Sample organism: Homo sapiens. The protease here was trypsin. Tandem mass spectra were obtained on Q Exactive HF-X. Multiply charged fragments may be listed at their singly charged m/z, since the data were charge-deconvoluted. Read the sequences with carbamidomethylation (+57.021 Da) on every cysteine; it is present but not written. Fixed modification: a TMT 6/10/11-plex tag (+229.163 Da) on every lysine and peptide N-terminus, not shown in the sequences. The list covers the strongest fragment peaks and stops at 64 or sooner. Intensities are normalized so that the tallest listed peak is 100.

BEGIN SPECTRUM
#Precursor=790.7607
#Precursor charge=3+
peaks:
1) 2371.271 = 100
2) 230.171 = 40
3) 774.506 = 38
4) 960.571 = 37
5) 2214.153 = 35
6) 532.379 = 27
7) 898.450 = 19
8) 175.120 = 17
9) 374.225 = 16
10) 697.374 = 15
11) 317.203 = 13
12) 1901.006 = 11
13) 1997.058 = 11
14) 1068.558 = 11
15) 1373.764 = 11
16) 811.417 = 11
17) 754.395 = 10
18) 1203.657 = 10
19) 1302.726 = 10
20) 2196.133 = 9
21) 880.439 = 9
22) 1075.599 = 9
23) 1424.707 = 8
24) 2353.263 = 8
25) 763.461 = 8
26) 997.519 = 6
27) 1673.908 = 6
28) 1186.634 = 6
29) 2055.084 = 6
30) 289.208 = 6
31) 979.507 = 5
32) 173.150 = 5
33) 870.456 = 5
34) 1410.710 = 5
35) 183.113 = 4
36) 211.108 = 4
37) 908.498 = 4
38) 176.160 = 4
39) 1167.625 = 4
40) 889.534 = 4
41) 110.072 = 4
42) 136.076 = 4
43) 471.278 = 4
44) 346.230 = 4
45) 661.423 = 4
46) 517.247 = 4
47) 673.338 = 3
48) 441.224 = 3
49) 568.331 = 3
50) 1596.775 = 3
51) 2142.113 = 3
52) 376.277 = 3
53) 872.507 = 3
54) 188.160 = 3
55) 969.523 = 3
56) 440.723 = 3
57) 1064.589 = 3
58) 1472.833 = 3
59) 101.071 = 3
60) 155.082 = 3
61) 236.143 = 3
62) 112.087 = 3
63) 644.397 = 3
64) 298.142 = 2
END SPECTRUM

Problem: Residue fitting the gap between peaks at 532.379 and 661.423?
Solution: For a gap of 129.044, the match is glutamate (E), with residue mass 129.043.

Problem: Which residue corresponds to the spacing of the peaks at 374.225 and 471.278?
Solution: They sit 97.053 apart, and that matches proline (P) (residue mass 97.053).

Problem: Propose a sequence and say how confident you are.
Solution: SGPPEGGSVAVQDADIEKR (very strong, 99%)

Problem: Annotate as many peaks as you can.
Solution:
101.07	Imm-Q
112.09	Imm-R-NH3
155.08	int(GP)
175.12	y1
230.17	intact tag
289.21	a1
317.20	b1
346.23	a2
374.23	b2
471.28	b3
532.38	y2
568.33	b4
644.40	y3-NH3
661.42	y3
697.37	b5
754.40	b6
774.51	y4
811.42	b7
870.46	a8
872.51	y5-NH3
880.44	b8-H2O
889.53	y5
898.45	b8
960.57	y6
969.52	a9
979.51	b9-H2O
997.52	b9
1068.56	b10
1075.60	y7
1167.63	b11
1186.63	y8-NH3
1203.66	y8
1302.73	y9
1373.76	y10
1410.71	b13
1472.83	y11
1596.78	b15
1673.91	y14
1997.06	y17

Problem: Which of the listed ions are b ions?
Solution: b1, b2, b3, b4, b5, b6, b7, b8, b9, b10, b11, b13 and b15.

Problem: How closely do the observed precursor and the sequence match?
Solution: The theoretical m/z is 790.7604, which gives an error of +0.4 ppm.

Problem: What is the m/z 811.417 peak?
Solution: Assignment for m/z 811.417: b7, i.e. the first 7 residues (SGPPEGG), charge 1+.

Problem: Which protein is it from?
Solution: Transcription factor 20 (TCF20, Q9UGU0), residues 1390 to 1408.